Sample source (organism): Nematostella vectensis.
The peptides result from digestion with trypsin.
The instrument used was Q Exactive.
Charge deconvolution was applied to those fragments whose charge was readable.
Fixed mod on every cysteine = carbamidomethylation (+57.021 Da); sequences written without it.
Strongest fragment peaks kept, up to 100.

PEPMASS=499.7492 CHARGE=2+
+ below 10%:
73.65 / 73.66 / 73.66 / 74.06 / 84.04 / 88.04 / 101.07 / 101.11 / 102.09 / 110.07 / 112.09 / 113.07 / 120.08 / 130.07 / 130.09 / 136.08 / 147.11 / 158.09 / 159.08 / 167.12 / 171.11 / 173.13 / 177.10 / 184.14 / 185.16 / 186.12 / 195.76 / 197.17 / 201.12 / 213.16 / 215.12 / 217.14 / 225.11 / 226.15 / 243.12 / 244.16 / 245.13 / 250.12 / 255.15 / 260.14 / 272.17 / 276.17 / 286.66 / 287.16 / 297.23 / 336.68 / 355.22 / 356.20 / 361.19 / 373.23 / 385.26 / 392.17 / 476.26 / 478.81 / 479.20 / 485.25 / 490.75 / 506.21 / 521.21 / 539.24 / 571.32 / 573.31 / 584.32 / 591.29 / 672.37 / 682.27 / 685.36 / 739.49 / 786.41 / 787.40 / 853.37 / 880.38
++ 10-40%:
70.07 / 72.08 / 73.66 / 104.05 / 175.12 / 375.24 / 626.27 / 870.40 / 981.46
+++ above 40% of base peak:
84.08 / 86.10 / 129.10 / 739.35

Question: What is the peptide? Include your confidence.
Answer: KMLSFCGR
How sure: 99%

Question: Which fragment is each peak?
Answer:
84.08  imm(K-NH3)
86.10  imm(L/I)
101.11  a1
104.05  imm(M)
112.09  imm(R-NH3)
120.08  imm(F)
158.09  y1-NH3
175.12  y1
243.12  b2-NH3
260.14  b2
355.22  b3-H2O
356.20  b3-NH3
373.23  b3
392.17  y3
490.75  prec-H2O++
539.24  y4
626.27  y5
739.35  y6
853.37  y7-NH3
870.40  y7